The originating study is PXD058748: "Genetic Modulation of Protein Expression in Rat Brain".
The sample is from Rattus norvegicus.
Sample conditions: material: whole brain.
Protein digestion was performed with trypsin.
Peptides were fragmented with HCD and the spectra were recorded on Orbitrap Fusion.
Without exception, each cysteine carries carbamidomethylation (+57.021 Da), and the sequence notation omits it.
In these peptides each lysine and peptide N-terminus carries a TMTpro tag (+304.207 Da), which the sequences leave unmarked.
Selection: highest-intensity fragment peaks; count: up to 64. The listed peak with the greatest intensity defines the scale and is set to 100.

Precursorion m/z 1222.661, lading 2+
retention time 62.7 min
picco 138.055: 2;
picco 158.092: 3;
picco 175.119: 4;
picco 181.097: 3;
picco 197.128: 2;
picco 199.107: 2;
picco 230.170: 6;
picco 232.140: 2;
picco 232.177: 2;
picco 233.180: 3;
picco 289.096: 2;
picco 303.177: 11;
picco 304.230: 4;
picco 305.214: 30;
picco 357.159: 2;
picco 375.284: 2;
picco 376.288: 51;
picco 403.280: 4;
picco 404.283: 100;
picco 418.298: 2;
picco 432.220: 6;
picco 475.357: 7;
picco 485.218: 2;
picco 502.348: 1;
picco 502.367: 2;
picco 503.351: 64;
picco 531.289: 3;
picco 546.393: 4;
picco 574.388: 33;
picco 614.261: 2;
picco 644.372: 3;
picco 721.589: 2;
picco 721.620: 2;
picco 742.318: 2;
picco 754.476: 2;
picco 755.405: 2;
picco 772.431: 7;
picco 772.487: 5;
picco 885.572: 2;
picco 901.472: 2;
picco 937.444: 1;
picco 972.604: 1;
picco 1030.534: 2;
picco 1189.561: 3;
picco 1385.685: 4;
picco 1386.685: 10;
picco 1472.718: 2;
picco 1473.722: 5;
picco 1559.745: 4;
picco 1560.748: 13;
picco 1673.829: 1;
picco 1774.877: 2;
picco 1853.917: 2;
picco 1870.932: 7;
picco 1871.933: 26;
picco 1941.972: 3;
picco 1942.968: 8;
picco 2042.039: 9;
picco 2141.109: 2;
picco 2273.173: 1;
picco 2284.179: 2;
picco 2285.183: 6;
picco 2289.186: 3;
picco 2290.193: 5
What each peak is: 175.119: y1+ +R, 232.140: y2+ +G, 303.177: y3+ +A, 432.220: y4+ +E, 531.289: y5+ +V, 644.372: y6+ +L, 772.431: y7+ +Q, 901.472: y8+ +E, 1189.561: y10+ +CQ, 1385.685: y12+ +PV, 1472.718: y13+ +S, 1559.745: y14+ +S, 1870.932: y17+ +PTI, 1941.972: y18+ +A, 404.283: b1+ +V, 503.351: b2+ +V, 574.388: b3+ +A, 772.487: b5+ +PT, 885.572: b6+ +I, 972.604: b7+ +S, 158.092: y1-NH3+, 755.405: y7-NH3+, 1853.917: y17-NH3+, 754.476: b5-H2O+, 376.288: a1+, 475.357: a2+, 546.393: a3+, 181.097: PT-H2O internal, 197.128: PV internal, 199.107: PT internal, 289.096: CQ internal, 357.159: PVC internal, 485.218: PVCQ internal, 614.261: PVCQE internal, 742.318: PVCQEQ internal, 305.214: whole tag
Proposed peptide: VVAPTISSPVCQEQLVEAGR (prob. 0.99)
PTMs: only the fixed ones
Calculated monoisotopic mass: 2443.3065 Da
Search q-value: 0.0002
Order taken from the database: P4-T5, P9-V10, C11-Q12